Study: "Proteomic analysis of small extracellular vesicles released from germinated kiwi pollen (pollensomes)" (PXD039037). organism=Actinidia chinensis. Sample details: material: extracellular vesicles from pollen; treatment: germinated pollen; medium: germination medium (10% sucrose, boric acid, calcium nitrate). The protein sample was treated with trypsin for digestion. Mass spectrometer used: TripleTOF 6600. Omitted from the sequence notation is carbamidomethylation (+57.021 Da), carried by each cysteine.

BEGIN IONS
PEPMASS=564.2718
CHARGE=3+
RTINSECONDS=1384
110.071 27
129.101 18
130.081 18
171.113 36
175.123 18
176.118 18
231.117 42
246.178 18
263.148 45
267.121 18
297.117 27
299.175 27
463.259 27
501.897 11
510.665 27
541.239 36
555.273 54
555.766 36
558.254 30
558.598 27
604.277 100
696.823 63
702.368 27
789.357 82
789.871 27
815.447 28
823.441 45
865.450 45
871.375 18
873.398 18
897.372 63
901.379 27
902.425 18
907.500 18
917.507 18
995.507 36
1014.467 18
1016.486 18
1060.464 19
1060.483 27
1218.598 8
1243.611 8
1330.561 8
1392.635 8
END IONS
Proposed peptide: LGQGQFGTTHLCTDR
Confidence: probable
Close rivals: none
Share of listed intensity explained: 33%
Cleavages seen: 6 of 14
Neutral mass: 1689.794 Da
Residues whose order the peaks leave open: G4-Q5, G7-T8, T9-R15
Annotated peaks: imm. H at 110.071, b2 at 171.113, b3 at 299.175, p-NH3^3+ at 558.598, y10^2+ at 604.277, y12^2+ at 696.823, y14^2+ at 789.357, b9-NH3 at 873.398, y7 at 902.425, y9 at 1060.483, y12 at 1392.635